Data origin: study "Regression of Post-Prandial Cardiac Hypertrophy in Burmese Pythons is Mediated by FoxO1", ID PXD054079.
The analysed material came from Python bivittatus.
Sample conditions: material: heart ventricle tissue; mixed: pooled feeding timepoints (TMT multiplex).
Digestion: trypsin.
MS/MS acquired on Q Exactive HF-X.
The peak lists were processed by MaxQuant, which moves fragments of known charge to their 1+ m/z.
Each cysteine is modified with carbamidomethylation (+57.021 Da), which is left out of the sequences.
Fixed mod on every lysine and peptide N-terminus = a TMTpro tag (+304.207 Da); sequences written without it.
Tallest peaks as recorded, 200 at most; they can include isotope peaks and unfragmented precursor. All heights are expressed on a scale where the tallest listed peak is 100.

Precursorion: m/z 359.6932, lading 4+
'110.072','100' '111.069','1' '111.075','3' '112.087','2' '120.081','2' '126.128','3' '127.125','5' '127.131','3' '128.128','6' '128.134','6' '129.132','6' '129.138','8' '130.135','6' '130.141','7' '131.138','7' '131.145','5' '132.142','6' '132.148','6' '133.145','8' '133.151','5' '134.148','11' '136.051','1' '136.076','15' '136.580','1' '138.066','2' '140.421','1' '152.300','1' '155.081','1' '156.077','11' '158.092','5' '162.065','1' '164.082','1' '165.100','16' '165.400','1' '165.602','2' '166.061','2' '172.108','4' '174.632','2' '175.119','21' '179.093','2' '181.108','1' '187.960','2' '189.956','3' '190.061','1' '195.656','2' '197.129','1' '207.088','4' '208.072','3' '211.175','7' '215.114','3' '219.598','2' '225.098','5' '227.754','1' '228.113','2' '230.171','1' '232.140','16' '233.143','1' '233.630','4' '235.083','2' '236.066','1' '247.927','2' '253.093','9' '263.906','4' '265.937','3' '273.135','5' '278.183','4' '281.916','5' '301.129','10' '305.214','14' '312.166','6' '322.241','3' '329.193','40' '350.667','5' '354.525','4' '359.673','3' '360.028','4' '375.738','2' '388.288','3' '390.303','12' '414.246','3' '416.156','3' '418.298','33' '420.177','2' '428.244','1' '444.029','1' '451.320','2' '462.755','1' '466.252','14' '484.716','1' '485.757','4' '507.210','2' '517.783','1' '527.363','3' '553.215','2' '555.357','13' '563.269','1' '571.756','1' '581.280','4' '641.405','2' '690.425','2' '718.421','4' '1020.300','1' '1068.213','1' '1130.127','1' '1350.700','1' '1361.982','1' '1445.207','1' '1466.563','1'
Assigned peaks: immonium H 110.072, immonium H isotope 111.075, immonium R-NH3 112.087, tag reporter 126.128, tag reporter 127.125, tag reporter 127.131, tag reporter 128.128, tag reporter 128.134, tag reporter 129.132, tag reporter 129.138, tag reporter 130.135, tag reporter 130.141, tag reporter 131.138, tag reporter 131.145, tag reporter 132.142, tag reporter 132.148, tag reporter 133.145, tag reporter 133.151, tag reporter 134.148, immonium Y 136.076, internal PG 155.081, y1-NH3 158.092, y3++ 165.100, y3++ isotope 165.602, y1 175.119, y2-NH3 215.114, internal HD-CO 225.098, y2 232.140, y2 isotope 233.143, y4++ 233.630, internal HD 253.093, internal HY-CO 273.135, b2++ 278.183, internal HY 301.129, whole tag 305.214, y3-NH3 312.166, y3 329.193, y6-H2O++ 350.667, a1 390.303, internal YHD 416.156, b1 418.298, b4++ 428.244, y4 466.252, b5++ 485.757, a2 527.363, internal HYHD 553.215, b2 555.357, y5-H2O 563.269, y5 581.280, a3 690.425, b3 718.421
Best candidate: IHYHDHPGR - very strong, 99%
Modifications: only the fixed ones
Molecular formula: C58[13C]7H95N19[15N]2O16
Calculated mass: 1434.7441 Da
Explained intensity: 79%
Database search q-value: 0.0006
Source protein: Hemopexin (HPX, A0A9F5J9N0)
Species: Python bivittatus
Neutral mass: 1434.744 Da